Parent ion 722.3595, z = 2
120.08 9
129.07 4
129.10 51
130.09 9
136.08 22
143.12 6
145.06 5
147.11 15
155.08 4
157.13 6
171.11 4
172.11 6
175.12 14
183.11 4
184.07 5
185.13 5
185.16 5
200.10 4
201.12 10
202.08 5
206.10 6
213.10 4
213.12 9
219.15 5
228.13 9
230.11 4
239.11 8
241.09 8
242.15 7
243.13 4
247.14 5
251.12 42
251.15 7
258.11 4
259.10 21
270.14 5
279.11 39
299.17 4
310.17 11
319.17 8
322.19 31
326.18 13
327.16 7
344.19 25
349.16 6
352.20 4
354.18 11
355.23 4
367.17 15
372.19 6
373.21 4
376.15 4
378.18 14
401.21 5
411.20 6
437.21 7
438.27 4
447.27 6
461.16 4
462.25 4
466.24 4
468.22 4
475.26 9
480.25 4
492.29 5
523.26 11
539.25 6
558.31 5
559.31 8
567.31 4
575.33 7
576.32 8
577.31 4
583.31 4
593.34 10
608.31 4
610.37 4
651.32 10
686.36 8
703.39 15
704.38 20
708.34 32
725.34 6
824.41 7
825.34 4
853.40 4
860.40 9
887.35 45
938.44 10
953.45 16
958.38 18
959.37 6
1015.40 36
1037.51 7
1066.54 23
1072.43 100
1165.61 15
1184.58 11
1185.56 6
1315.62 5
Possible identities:
* MFVLEQEEYKK [99%]
Modifications: none; Formula: C66H102N14O20S; Intensity explained: 25%; Peptide ends: one end was not made by the enzyme
Peak identities:
147.11  y1
438.27  y3
567.31  y4
824.41  y6
953.45  y7
1066.54  y8
1165.61  y9
583.31  y9 2+
279.11  b2
378.18  b3
129.10  y1-H2O
130.09  y1-NH3
251.12  a2
120.08  immonium F
136.08  immonium Y

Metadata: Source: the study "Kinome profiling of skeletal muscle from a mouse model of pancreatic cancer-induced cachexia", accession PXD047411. The specimen is from Mus musculus. Sample conditions: strain: C57BL/6J; material: quadriceps muscle; extract: multiplexed kinase inhibitor bead enrichment. The digestion used trypsin. Tandem mass spectra were obtained on Q Exactive HF by means of HCD fragmentation.